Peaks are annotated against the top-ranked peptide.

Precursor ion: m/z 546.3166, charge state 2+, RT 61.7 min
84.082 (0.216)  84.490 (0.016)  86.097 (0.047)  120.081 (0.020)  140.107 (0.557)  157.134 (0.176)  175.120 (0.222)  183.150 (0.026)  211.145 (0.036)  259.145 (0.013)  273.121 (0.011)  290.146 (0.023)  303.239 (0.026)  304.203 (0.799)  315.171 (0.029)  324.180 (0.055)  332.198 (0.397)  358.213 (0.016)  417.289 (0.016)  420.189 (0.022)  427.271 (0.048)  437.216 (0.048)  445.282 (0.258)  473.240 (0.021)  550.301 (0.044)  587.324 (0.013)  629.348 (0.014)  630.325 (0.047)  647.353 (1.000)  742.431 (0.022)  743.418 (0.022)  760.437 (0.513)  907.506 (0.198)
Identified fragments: 86.097 (immonium L/I), 120.081 (immonium F), 157.134 (a1+), 175.120 (y1+), 183.150 (internal-LP-CO), 211.145 (internal-LP), 273.121 (y2-NH3+), 290.146 (y2+), 304.203 (a2+), 315.171 (b2-NH3+), 324.180 (y5++), 332.198 (b2+), 358.213 (internal-FLP), 417.289 (a3+), 420.189 (y3-NH3+), 427.271 (b3-H2O+), 437.216 (y3+), 445.282 (b3+), 473.240 (internal-PLFD), 550.301 (y4+), 629.348 (y5-H2O+), 630.325 (y5-NH3+), 647.353 (y5+), 742.431 (y6-H2O+), 743.418 (y6-NH3+), 760.437 (y6+), 907.506 (y7+)
Possible identities:
- K[Propionyl]FLPLFDR: 90%
Elemental formula: C54H82N12O12; Theoretical neutral mass: 1090.6175 Da; Precursor mass error: +1.0 ppm; Share of listed intensity explained: 83%; From protein: 10 kDa heat shock protein, mitochondrial (HSPE1, P61604); Stretches of unproven order: none

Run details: The sample comes from Homo sapiens. Recorded for this sample: strain: U2OS; material: cells (histone gel bands from total extract). The peptides come from proteins digested with trypsin. Data were collected with HCD fragmentation on Q Exactive HF.